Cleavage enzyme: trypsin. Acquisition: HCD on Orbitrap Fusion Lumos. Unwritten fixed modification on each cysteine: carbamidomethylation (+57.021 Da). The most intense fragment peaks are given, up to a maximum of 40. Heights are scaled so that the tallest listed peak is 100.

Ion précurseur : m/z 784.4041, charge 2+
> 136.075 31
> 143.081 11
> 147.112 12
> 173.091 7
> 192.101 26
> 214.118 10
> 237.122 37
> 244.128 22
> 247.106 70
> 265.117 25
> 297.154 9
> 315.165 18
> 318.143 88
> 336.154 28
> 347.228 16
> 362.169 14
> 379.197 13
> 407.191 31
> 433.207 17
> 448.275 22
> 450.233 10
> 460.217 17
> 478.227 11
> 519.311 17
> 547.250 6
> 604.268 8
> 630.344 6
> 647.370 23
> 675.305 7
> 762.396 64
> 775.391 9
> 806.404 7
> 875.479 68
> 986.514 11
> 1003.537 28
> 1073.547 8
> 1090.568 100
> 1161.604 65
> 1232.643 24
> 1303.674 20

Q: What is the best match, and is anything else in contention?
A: YTAAASQIDQATTVK
Confidence in the match: 99%

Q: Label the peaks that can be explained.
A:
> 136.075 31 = imm. Y
> 143.081 11 = internal AA
> 147.112 12 = y1
> 173.091 7 = internal TA
> 192.101 26 = none
> 214.118 10 = internal AAA
> 237.122 37 = a2
> 244.128 22 = internal TAA
> 247.106 70 = b2-H2O
> 265.117 25 = b2
> 297.154 9 = none
> 315.165 18 = internal TAAA
> 318.143 88 = b3-H2O
> 336.154 28 = b3
> 347.228 16 = y3
> 362.169 14 = none
> 379.197 13 = a4
> 407.191 31 = b4
> 433.207 17 = none
> 448.275 22 = y4
> 450.233 10 = a5
> 460.217 17 = b5-H2O
> 478.227 11 = b5
> 519.311 17 = y5
> 547.250 6 = b6-H2O
> 604.268 8 = none
> 630.344 6 = y6-NH3
> 647.370 23 = y6
> 675.305 7 = b7-H2O
> 762.396 64 = y7
> 775.391 9 = parent-H2O 2+
> 806.404 7 = b8
> 875.479 68 = y8
> 986.514 11 = y9-NH3
> 1003.537 28 = y9
> 1073.547 8 = y10-NH3
> 1090.568 100 = y10
> 1161.604 65 = y11
> 1232.643 24 = y12
> 1303.674 20 = y13

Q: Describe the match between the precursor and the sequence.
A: We calculate m/z 784.4018, so the error is +3.0 ppm.

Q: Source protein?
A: DUF1542 domain-containing protein (MSMEG_4681, A0R1A4), residues 74 to 88.